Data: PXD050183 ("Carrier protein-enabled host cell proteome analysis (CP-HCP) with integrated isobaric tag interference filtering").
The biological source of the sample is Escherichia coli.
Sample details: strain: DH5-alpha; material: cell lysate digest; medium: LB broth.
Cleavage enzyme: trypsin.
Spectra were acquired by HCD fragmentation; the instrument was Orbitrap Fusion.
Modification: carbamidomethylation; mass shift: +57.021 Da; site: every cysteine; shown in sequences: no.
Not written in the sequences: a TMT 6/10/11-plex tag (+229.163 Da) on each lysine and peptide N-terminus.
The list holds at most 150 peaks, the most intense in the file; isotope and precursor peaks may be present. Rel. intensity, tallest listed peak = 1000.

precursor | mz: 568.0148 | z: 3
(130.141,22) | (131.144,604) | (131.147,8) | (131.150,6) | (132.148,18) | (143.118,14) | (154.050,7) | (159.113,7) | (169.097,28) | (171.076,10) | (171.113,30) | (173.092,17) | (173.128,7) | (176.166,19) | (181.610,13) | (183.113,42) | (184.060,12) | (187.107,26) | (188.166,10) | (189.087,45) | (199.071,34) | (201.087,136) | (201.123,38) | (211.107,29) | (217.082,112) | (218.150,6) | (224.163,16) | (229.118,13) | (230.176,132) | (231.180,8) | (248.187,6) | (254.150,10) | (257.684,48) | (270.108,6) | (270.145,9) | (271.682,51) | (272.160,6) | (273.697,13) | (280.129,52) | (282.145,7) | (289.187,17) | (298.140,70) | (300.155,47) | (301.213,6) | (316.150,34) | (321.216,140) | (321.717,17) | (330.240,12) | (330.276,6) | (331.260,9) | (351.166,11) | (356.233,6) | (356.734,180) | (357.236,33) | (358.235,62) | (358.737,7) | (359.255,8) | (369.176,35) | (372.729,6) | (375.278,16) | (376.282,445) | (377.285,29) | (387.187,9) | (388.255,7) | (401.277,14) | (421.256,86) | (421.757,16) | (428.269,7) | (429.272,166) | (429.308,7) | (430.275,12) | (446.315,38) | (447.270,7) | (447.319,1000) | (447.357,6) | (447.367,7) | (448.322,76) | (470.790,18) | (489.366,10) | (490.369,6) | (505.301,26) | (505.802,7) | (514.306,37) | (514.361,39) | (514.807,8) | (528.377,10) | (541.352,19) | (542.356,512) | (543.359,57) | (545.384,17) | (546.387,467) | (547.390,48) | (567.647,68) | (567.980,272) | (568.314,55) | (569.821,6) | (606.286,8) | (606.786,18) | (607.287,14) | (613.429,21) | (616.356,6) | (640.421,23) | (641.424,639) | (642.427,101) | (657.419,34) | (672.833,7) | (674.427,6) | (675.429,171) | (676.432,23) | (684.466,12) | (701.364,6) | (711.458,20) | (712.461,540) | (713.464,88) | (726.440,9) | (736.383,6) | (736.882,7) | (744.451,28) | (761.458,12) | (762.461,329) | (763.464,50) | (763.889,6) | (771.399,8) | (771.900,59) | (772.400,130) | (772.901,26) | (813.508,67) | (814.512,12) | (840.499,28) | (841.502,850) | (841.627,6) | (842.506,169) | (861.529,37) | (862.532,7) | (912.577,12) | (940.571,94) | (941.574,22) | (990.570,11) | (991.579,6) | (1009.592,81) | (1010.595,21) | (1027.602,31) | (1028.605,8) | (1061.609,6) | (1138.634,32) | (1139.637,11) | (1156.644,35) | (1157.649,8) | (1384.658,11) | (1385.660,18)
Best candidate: QAIVAEVSEVAK
Assignment confidence: 99%
Formula: C70[13C]8H134N16[15N]2O23; Monoisotopic mass: 1701.0078 Da; Mass error: +8.6 ppm; Backbone bonds with an ion: 11 of 11; Protein: Large ribosomal subunit protein uL10 (rplJ, P0A7J5); Location: 9-20; Species: Escherichia coli; Residues the ladder does not order: none
Annotation: 376.282 (y1) | 447.319 (y2) | 224.163 (y2^2+) | 546.387 (y3) | 273.697 (y3^2+) | 675.429 (y4) | 762.461 (y5) | 861.529 (y6) | 990.570 (y7) | 1061.609 (y8) | 358.235 (b1) | 429.272 (b2) | 542.356 (b3) | 641.424 (b4) | 712.461 (b5) | 841.502 (b6) | 940.571 (b7) | 1027.602 (b8) | 1156.644 (b9) | 359.255 (y1-NH3) | 429.308 (y2-H2O) | 528.377 (y3-H2O) | 657.419 (y4-H2O) | 744.451 (y5-H2O) | 372.729 (y5-H2O^2+) | 1009.592 (b8-H2O) | 1138.634 (b9-H2O) | 330.240 (a1) | 401.277 (a2) | 514.361 (a3) | 613.429 (a4) | 684.466 (a5) | 813.508 (a6) | 912.577 (a7) | 143.118 (VA-CO internal) | 159.113 (VS-CO internal) | 169.097 (VS-H2O internal) | 171.113 (VA internal) | 173.092 (AE-CO internal) | 187.107 (VS internal) | 189.087 (SE-CO internal) | 199.071 (SE-H2O internal) | 201.087 (AE internal) | 201.123 (EV-CO internal) | 211.107 (EV-H2O internal) | 217.082 (SE internal) | 229.118 (EV internal) | 282.145 (VAE-H2O internal) | 298.140 (EVS-H2O internal) | 300.155 (VAE internal) | 316.150 (EVS internal) | 130.141 (tag reporter) | 131.144 (tag reporter) | 131.147 (tag reporter) | 131.150 (tag reporter) | 132.148 (tag reporter isotope) | 377.285 (y1 isotope) | 430.275 (b2 isotope) | 448.322 (y2 isotope) | 543.359 (b3 isotope) | 547.390 (y3 isotope) | 642.427 (b4 isotope) | 676.432 (y4 isotope) | 713.464 (b5 isotope) | 763.464 (y5 isotope) | 814.512 (a6 isotope) | 842.506 (b6 isotope) | 862.532 (y6 isotope) | 941.574 (b7 isotope) | 991.579 (y7 isotope) | 1010.595 (b8-H2O isotope) | 1028.605 (b8 isotope) | 1139.637 (b9-H2O isotope) | 1157.649 (b9 isotope)